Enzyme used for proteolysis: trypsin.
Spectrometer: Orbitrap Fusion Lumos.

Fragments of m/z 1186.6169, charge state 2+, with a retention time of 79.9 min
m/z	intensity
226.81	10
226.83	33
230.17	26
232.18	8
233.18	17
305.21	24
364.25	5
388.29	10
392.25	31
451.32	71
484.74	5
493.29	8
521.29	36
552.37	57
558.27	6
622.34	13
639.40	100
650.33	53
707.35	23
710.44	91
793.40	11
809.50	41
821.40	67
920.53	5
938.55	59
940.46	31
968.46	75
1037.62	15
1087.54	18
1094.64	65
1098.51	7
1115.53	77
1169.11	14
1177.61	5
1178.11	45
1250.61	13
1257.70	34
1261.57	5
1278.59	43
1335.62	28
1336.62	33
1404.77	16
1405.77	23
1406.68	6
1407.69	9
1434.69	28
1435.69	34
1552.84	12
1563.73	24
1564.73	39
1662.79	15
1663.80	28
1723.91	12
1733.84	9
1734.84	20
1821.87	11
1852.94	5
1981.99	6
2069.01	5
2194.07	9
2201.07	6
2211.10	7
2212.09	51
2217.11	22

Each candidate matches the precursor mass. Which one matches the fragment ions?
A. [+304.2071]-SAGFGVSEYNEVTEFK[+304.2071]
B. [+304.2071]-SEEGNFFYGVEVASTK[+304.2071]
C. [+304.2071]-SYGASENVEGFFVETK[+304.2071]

B, i.e. [+304.2071]-SEEGNFFYGVEVASTK[+304.2071].

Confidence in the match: near certain
Explained peaks: {"y1": 451.32, "y2": 552.37, "y3": 639.40, "y4": 710.44, "y5": 809.50, "y6": 938.55, "y7": 1037.62, "y8": 1094.64, "y9": 1257.70, "y10": 1404.77, "b1": 392.25, "b2": 521.29, "b3": 650.33, "b4": 707.35, "b5": 821.40, "b6": 968.46, "b7": 1115.53, "b8": 1278.59, "b9": 1335.62, "b10": 1434.69, "b11": 1563.73, "b12": 1662.79, "b13": 1733.84, "y6-H2O": 920.53, "b7-NH3": 1098.51, "b8-NH3": 1261.57, "a1": 364.25, "a2": 493.29, "a3": 622.34, "a5": 793.40, "a6": 940.46, "a7": 1087.54, "a8": 1250.61, "prec-H2O++": 1177.61, "prec-NH3++": 1178.11, "whole tag": 305.21, "b9 isotope": 1336.62, "y10 isotope": 1405.77, "b10 isotope": 1435.69, "b11 isotope": 1564.73, "b12 isotope": 1663.80}